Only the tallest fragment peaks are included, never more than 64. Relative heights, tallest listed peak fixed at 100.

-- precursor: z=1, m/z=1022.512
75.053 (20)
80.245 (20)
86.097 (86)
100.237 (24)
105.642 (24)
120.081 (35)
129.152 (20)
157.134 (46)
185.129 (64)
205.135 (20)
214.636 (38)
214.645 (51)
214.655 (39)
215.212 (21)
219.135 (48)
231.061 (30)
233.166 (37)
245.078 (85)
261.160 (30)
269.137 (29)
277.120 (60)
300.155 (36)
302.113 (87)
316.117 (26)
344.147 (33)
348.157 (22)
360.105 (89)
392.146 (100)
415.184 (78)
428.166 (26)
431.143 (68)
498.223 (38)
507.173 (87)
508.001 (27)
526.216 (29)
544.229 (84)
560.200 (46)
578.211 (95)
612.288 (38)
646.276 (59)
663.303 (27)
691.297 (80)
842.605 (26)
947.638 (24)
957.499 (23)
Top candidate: ALDDEFITV
Chance of being right: 99%
Competing matches: nothing close
Molecular formula: C46H71N9O17
Share of listed intensity explained: 44%
Backbone bonds with an ion: 6 of 8
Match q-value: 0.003
Protein match: Transforming growth factor-beta receptor-associated protein 1 (TGFBRAP1, Q8WUH2)
Protein positions: 262-270
Peaks accounted for: y2 (219.135), b2 (185.129), b3 (300.155), b4 (415.184), b5 (544.229), b6 (691.297), b5-H2O (526.216), a2 (157.134), a6 (663.303), int LDD (344.147), int DDE (360.105), int DEF (392.146), int DDEF (507.173), immonium L/I (86.097), immonium F (120.081)

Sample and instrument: Sample species: Homo sapiens. Sample conditions: strain: HAP1; material: cultured cells; extract: HLA class I immunopeptides (W6/32 immunoprecipitation). Data were acquired on peptides that had not been treated with a protease. Fragmentation by HCD; spectra measured on Q Exactive HF.